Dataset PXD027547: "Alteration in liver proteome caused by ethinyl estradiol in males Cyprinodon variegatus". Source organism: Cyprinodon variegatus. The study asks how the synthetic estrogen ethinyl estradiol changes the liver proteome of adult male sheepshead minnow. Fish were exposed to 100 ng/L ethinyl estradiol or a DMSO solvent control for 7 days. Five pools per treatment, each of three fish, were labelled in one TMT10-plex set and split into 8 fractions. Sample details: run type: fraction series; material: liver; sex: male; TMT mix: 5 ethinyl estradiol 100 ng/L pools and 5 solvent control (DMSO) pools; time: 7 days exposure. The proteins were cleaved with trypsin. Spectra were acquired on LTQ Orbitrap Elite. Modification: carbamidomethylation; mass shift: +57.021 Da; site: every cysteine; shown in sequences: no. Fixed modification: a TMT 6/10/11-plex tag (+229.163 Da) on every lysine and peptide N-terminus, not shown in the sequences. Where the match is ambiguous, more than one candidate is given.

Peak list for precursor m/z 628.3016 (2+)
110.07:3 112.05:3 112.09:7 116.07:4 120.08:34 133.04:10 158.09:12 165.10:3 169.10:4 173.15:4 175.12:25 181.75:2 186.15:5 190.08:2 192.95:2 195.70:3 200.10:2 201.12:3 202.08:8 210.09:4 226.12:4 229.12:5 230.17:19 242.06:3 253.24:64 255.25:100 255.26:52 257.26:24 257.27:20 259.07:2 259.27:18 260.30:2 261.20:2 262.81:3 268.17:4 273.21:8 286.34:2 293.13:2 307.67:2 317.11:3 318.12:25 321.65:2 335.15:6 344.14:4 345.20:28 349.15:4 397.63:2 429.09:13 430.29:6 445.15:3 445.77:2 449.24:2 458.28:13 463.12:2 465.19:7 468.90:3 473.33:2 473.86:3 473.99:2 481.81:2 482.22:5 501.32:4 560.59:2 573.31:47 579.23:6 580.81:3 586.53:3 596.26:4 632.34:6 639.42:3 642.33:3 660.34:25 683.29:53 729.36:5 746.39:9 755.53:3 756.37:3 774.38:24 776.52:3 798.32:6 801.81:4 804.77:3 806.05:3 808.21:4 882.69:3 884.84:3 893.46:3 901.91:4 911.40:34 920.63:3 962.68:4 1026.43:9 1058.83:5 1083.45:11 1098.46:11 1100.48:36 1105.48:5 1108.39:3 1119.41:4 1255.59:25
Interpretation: DLDSNFCR
Posterior probability: 0.99
Mods: only the fixed ones; Mass error: +1.6 ppm; Intensity explained: 45%; Protein: Plasminogen (A0A3Q2D697); Protein positions: 146-153; Stretches of unproven order: none
Peak annotations: 683.29 y(5) | 573.31 b(3) | 911.40 y(7) | 120.08 imm. F | 345.20 b(1) | 660.34 b(4) | 1255.59 prec | 175.12 y(1) | 318.12 y(2)-NH3 | 774.38 b(5) | 230.17 whole tag | 458.28 b(2) | 158.09 y(1)-NH3 | 133.04 imm. C(cam) | 746.39 a(5) | 112.09 imm. R-NH3 | 465.19 y(3)-NH3 | 335.15 y(2) | 579.23 y(4)-NH3 | 798.32 y(6) | 632.34 a(4) | 430.29 a(2) | 482.22 y(3) | 349.15 SNF internal | 596.26 y(4) | 756.37 b(5)-H2O | 317.11 DSN internal | 642.33 b(4)-H2O